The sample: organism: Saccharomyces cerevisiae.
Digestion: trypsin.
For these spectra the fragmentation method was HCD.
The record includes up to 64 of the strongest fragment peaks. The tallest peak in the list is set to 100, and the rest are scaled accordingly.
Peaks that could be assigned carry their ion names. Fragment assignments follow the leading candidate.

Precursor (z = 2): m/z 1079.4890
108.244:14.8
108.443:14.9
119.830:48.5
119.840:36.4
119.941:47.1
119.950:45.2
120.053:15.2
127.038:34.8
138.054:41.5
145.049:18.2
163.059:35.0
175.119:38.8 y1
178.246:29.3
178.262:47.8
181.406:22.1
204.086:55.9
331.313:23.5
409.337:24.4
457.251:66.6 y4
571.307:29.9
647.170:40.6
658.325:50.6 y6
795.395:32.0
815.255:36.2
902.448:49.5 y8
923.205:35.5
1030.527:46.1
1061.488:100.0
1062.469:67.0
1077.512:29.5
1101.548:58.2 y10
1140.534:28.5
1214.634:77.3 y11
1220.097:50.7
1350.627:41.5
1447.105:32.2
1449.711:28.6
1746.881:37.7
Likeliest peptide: YSDAM[+15.9949]M[+15.9949]NVLAQMISNPNAR
Chance of being right: 90%
Modifications: oxidation on M5 and oxidation on M6
Chemical formula: C88H144N26O31S3
Explained intensity: 22%
Backbone bonds with an ion: 6 of 18
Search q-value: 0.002
Neutral mass: 2156.963 Da
Residues whose order the peaks leave open: Y1-V8, A10-Q11, M12-I13, S14-N15, P16-A18